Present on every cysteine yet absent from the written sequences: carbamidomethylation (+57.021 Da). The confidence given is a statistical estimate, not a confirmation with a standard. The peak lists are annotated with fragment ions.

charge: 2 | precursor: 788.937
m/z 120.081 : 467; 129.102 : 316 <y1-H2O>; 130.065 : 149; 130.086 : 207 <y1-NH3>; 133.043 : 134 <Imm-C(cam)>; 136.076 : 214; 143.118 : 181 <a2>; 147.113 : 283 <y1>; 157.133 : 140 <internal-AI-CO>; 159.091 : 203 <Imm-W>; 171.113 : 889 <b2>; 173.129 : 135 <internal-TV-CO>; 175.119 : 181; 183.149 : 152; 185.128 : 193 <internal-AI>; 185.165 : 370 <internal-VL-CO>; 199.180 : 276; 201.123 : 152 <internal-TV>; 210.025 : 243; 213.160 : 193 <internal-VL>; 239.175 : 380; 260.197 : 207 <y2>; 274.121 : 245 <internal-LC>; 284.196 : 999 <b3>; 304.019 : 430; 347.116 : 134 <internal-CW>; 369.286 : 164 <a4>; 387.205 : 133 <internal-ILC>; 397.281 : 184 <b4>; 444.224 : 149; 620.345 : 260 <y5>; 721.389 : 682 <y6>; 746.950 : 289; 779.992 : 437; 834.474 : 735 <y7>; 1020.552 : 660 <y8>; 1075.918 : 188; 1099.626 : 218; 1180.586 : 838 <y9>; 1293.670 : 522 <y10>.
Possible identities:
- VAILCWITCTVLK | almost certain
Calculated monoisotopic mass: 1575.8517 Da | Matched intensity: 71% | Protein: NACHT, LRR and PYD domains-containing protein 11 (NLRP11, P59045) | Residues: 338-350 | Protein's organism: Homo sapiens | Residues the ladder does not order: V1-A2, C9-V11

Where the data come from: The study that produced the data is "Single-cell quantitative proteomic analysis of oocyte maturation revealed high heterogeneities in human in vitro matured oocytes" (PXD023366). Species sampled: Homo sapiens. Single-cell label-free proteomics compared human oocytes at the germinal vesicle (immature) stage with metaphase II oocytes matured in vitro or in vivo, to describe protein changes during maturation and heterogeneity of in vitro matured oocytes. Several oocytes were often taken from the same donor. The sample: material: oocyte (single cell); time: metaphase II; treatment: in vitro maturation. The protein sample was treated with trypsin for digestion. Acquired on Q Exactive HF with HCD.